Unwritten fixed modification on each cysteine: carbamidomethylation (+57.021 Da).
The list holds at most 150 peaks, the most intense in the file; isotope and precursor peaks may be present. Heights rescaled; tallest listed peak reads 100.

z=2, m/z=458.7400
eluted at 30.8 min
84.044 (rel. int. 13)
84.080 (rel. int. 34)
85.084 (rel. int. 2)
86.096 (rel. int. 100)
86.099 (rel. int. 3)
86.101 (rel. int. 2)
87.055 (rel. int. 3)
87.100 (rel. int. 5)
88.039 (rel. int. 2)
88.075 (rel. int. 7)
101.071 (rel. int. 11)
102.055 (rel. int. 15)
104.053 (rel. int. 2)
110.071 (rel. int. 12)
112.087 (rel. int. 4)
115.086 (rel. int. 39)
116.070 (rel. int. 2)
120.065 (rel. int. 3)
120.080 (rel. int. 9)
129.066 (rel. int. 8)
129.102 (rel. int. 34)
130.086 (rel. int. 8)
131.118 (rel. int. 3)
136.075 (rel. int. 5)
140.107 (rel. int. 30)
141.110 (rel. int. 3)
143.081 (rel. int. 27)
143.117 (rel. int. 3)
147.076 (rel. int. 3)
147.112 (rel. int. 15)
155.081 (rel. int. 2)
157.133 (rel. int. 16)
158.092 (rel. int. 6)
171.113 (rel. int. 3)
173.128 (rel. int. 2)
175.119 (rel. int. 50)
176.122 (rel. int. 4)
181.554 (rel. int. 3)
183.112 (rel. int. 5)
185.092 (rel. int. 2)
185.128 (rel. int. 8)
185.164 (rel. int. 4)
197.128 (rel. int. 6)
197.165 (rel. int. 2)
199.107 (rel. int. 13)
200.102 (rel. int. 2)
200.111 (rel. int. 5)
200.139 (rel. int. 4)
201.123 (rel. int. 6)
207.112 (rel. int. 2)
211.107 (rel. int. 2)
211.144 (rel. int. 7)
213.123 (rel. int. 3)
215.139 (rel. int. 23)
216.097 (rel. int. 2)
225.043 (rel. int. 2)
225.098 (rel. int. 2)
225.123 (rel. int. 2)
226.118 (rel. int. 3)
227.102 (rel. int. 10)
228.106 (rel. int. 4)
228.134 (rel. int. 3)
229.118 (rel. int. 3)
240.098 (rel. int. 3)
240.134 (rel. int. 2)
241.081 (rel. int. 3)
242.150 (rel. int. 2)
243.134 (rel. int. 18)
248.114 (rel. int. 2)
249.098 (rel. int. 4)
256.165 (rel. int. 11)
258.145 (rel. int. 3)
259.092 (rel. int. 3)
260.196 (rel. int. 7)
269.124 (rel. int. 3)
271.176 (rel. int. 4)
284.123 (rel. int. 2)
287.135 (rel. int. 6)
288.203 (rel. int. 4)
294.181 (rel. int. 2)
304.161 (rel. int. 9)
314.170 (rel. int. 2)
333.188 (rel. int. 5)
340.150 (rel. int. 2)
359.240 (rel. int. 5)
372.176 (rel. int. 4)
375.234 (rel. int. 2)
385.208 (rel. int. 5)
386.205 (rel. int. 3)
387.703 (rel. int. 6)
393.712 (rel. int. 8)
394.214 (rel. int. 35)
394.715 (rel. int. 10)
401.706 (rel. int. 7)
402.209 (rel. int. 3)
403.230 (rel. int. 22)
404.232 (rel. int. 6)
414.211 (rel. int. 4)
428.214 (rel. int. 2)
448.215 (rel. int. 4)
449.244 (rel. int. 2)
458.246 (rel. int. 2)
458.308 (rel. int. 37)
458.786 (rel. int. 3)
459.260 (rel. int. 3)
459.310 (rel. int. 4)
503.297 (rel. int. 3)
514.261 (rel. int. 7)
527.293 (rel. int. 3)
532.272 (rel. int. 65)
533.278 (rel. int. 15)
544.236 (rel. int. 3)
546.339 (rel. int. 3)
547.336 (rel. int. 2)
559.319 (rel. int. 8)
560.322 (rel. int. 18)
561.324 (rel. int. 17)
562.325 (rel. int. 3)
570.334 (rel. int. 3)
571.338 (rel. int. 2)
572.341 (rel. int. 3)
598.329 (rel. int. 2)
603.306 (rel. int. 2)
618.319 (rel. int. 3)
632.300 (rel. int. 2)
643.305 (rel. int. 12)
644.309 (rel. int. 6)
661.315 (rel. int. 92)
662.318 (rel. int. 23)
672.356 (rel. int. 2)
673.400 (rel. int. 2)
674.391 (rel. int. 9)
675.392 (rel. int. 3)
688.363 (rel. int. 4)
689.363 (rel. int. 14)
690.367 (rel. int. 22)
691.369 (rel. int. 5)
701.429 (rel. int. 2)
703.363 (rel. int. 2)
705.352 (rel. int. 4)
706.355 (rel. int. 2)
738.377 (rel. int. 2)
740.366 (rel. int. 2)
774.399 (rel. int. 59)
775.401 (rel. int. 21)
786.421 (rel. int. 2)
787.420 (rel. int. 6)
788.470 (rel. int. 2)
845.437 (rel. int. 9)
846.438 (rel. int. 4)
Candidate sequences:
* AALEEVER 90%
Modified residues: none | Error: -0.8 ppm | Bonds covered: 7 of 7 | Residues whose order the peaks leave open: none
Labelled peaks: 86.096: imm. L/I, 661.315: y5, 532.272: y4, 774.399: y6, 175.119: y1, 115.086: a2, 143.081: b2, 215.139: internal-LE-CO, 662.318: y5 isotope, 403.230: y3, 775.401: y6 isotope, 243.134: internal-LE, 157.133: internal-AL-CO, 102.055: imm. E, 533.278: y4 isotope, 84.044: imm. E-H2O, 643.305: y5-H2O, 256.165: b3, 845.437: y7, 304.161: y2, 185.128: internal-AL, 514.261: y4-H2O, 404.232: y3 isotope, 201.123: internal-EV-CO, 158.092: y1-NH3, 644.309: y5-H2O isotope, 387.703: y6 2+, 287.135: y2-NH3, 385.208: b4, 372.176: internal-LEE, 176.122: y1 isotope, 846.438: y7 isotope, 112.087: imm. R-NH3, 386.205: y3-NH3, 229.118: internal-EV, 241.081: internal-EE-H2O, 259.092: internal-EE, 225.123: internal-LE-H2O, 314.170: internal-ALE, 211.107: internal-EV-H2O

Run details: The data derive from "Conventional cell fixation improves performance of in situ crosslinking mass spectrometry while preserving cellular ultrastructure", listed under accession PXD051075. The study's record names Escherichia coli and Homo sapiens. Experimental condition: strain: A549; material: cells; treatment: no fixation; dose: 1 mM labeling reagent; time: 30 min labeling; medium: Ham's F-12K with 10% FBS. The digest was prepared with trypsin. Measured on Orbitrap Eclipse (HCD).